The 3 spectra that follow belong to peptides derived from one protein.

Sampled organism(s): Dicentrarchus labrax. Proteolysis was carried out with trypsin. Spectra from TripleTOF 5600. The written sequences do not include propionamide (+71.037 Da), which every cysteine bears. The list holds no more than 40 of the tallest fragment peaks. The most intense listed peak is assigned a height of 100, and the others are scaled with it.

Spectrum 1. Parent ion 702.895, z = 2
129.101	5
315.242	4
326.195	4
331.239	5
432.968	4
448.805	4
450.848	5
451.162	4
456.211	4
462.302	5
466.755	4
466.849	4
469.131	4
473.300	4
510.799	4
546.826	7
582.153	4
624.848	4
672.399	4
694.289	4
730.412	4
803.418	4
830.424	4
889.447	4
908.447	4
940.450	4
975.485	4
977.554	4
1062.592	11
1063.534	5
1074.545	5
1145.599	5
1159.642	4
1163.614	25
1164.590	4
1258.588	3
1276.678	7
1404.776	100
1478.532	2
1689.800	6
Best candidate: KITFENNQVALK (high, 99%)
Assignments:
129.101	5	y1-18
315.242	4	a3
326.195	4	n/a
331.239	5	y3
432.968	4	n/a
448.805	4	n/a
450.848	5	n/a
451.162	4	n/a
456.211	4	n/a
462.302	5	n/a
466.755	4	n/a
466.849	4	n/a
469.131	4	n/a
473.300	4	n/a
510.799	4	n/a
546.826	7	n/a
582.153	4	n/a
624.848	4	n/a
672.399	4	y6
694.289	4	n/a
730.412	4	n/a
803.418	4	n/a
830.424	4	n/a
889.447	4	n/a
908.447	4	n/a
940.450	4	n/a
975.485	4	b8
977.554	4	n/a
1062.592	11	n/a
1063.534	5	n/a
1074.545	5	b9
1145.599	5	b10
1159.642	4	n/a
1163.614	25	y10
1164.590	4	n/a
1258.588	3	n/a
1276.678	7	y11
1404.776	100	precursor
1478.532	2	n/a
1689.800	6	n/a

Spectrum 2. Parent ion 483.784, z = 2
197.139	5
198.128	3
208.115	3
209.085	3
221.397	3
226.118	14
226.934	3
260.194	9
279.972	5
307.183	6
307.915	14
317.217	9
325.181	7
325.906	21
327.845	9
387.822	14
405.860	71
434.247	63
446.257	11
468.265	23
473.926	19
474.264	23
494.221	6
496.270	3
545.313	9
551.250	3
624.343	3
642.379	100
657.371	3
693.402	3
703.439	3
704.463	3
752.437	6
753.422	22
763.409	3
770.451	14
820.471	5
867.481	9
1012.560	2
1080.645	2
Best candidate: VPQPVEGLK (high, 99%)
Assignments:
197.139	5	n/a
198.128	3	n/a
208.115	3	n/a
209.085	3	n/a
221.397	3	n/a
226.118	14	int(PQ)
226.934	3	n/a
260.194	9	y2
279.972	5	n/a
307.183	6	n/a
307.915	14	n/a
317.217	9	y3
325.181	7	b3
325.906	21	n/a
327.845	9	n/a
387.822	14	n/a
405.860	71	n/a
434.247	63	y8^2
446.257	11	y4
468.265	23	n/a
473.926	19	n/a
474.264	23	n/a
494.221	6	n/a
496.270	3	int(PVEGL)
545.313	9	n/a
551.250	3	n/a
624.343	3	n/a
642.379	100	y6
657.371	3	n/a
693.402	3	n/a
703.439	3	n/a
704.463	3	n/a
752.437	6	y7-18
753.422	22	y7-17
763.409	3	n/a
770.451	14	y7
820.471	5	b8
867.481	9	y8
1012.560	2	n/a
1080.645	2	n/a

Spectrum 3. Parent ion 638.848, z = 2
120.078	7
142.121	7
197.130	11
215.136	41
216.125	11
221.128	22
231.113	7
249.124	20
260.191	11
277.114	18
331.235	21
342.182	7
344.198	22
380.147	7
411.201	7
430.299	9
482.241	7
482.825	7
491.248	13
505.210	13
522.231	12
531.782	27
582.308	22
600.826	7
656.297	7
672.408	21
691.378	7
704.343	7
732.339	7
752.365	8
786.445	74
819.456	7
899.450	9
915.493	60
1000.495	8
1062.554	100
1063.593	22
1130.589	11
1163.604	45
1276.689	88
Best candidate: ITFENNQVALK (high, 99%)
Assignments:
120.078	7	n/a
142.121	7	n/a
197.130	11	b2-18
215.136	41	b2
216.125	11	n/a
221.128	22	int(TF-28)
231.113	7	int(TF-18)
249.124	20	int(TF)
260.191	11	n/a
277.114	18	n/a
331.235	21	y3
342.182	7	n/a
344.198	22	b3-18
380.147	7	n/a
411.201	7	n/a
430.299	9	y4
482.241	7	n/a
482.825	7	n/a
491.248	13	b4
505.210	13	n/a
522.231	12	n/a
531.782	27	y9^2
582.308	22	y10^2
600.826	7	n/a
656.297	7	n/a
672.408	21	y6
691.378	7	n/a
704.343	7	n/a
732.339	7	n/a
752.365	8	n/a
786.445	74	y7
819.456	7	n/a
899.450	9	n/a
915.493	60	y8
1000.495	8	n/a
1062.554	100	y9
1063.593	22	n/a
1130.589	11	b10
1163.604	45	y10
1276.689	88	precursor

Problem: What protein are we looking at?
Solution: Ig-like domain-containing protein (A0A8C4IH55).

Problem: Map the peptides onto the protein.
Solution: VPQPVEGLK (371-379), KITFENNQVALK (507-518), ITFENNQVALK (508-518).

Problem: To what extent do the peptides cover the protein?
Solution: Covered: 21 of 552 residues = 4%.